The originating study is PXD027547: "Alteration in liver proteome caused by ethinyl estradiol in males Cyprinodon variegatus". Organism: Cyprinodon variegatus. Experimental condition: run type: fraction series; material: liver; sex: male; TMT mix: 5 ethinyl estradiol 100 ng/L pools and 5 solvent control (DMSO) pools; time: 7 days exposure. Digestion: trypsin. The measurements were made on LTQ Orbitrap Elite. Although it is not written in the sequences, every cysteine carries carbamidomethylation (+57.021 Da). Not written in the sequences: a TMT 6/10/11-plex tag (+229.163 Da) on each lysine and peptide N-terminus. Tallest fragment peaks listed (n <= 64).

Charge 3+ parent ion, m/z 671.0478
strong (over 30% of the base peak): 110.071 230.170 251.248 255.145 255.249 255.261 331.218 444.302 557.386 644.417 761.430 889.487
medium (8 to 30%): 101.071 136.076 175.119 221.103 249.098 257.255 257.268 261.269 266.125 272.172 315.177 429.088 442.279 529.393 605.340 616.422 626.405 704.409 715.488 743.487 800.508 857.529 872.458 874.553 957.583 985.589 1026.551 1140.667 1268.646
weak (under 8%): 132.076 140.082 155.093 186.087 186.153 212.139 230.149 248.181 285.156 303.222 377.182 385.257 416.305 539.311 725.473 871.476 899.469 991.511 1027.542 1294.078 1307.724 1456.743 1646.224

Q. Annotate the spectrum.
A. imm(H) = 110.071, y7 = 761.430, b4 = 644.417, y8 = 889.487, b3 = 557.386, y2-NH3 = 255.145, b2 = 444.302, tag ion = 230.170, b1 = 331.218, b7 = 857.529, y2 = 272.172, b6 = 800.508, b8 = 985.589, y5 = 605.340, b4-H2O = 626.405, b5 = 743.487, y1 = 175.119, y4 = 442.279, y8-NH3 = 872.458, imm(Y) = 136.076, y9 = 1026.551, y12 = 1268.646, y6 = 704.409, internal QH = 266.125, a3 = 529.393, imm(Q) = 101.071, a5 = 715.488, a4 = 616.422, a2 = 416.305, a1 = 303.222, internal GVYG = 377.182, b5-H2O = 725.473, b11 = 1307.724, internal GQ = 186.087, internal QGV = 285.156, y3 = 385.257

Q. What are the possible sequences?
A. TLISVGGQHQGVYGLPR
Est. probability: 99%

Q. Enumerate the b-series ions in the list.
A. b1, b2, b3, b4, b5, b6, b7, b8 and b11.

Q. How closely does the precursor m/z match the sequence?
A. From the calculated m/z, 671.0477, an error of +0.1 ppm follows.

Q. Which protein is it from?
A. Palmitoyl-protein thioesterase 1 (A0A3Q2EBQ6), residues 132 to 148.

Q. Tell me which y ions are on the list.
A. y1, y2, y3, y4, y5, y6, y7, y8, y9 and y12.